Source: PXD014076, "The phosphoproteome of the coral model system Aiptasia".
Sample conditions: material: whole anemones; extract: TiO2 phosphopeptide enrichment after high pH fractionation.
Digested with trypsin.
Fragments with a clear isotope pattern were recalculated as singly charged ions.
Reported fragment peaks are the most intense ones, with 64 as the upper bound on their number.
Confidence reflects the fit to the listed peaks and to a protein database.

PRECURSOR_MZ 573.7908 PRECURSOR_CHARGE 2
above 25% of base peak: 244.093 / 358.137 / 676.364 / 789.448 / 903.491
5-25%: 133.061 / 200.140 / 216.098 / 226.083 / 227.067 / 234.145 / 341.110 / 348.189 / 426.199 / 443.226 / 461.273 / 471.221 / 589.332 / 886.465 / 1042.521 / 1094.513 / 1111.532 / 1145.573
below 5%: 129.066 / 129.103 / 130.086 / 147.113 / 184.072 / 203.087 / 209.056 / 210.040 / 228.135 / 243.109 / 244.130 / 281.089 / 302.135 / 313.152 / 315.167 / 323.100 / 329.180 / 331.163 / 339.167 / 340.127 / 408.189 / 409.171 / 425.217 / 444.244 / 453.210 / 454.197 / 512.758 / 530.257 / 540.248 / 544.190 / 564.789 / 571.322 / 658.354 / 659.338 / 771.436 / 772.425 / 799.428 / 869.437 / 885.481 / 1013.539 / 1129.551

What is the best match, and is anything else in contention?
DQNISQLNSK
ID confidence: 99%
Runners-up: none

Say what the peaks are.
676.36 = y6 | 903.49 = y8 | 244.09 = b2 | 358.14 = b3 | 789.45 = y7 | 348.19 = y3 | 461.27 = y4 | 227.07 = b2-NH3 | 886.47 = y8-NH3 | 341.11 = b3-NH3 | 589.33 = y5 | 443.23 = a4 | 226.08 = b2-H2O | 471.22 = b4 | 234.15 = y2 | 216.10 = a2 | 200.14 = internal NI-CO | 329.18 = internal ISQ | 659.34 = y6-NH3 | 331.16 = y3-NH3 | 658.35 = y6-H2O | 228.14 = internal NI | 1013.54 = y9-H2O | 340.13 = b3-H2O | 129.10 = y1-H2O | 147.11 = y1 | 454.20 = b4-NH3 | 885.48 = y8-H2O | 571.32 = y5-H2O | 444.24 = y4-NH3 | 772.43 = y7-NH3 | 315.17 = internal NIS | 771.44 = y7-H2O | 453.21 = b4-H2O | 243.11 = internal QN | 540.25 = b5-H2O | 130.09 = y1-NH3 | 564.79 = precursor-H2O(2+)

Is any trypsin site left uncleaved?
None were missed.